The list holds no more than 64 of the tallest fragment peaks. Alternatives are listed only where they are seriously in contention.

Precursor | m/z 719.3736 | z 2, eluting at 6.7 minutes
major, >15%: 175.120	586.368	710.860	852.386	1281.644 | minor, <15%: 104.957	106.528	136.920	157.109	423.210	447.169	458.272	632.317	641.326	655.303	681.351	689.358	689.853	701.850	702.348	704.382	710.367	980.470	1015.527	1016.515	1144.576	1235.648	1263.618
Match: RHEHYEKPSVR (near certain, 99%)
Precursor error: +3.7 ppm
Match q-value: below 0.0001
Measured neutral mass: 1436.733 Da
Stretches of unproven order: H4-E6, P8-V10
Ions assigned:
710.860	parent-17^2
586.368	y5
175.120	y1
852.386	b6
1281.644	y10
641.326	y10^2
1015.527	y8
157.109	y1-18
710.367	parent-18^2
980.470	b7
423.210	b3
1263.618	b10
458.272	y4
632.317	b10^2
1144.576	y9

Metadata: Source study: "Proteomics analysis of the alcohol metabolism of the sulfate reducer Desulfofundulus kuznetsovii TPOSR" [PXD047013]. Material from Desulfofundulus sp. TPOSR was analysed. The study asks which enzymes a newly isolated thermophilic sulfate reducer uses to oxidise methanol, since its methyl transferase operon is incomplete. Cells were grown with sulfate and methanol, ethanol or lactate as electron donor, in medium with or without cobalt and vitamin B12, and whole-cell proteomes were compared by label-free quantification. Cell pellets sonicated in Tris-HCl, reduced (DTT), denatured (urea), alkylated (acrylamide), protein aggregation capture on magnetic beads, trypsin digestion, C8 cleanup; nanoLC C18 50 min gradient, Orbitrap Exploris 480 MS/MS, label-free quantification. Conditions of this sample: strain: TPOSR (DSM 110707); genome: GCF_011393055.1; material: cells; treatment: lactate (20 mM) as electron donor; time: mid-exponential phase. Digested with trypsin. The mass spectrometer used was Orbitrap Exploris 480, with HCD as the fragmentation method.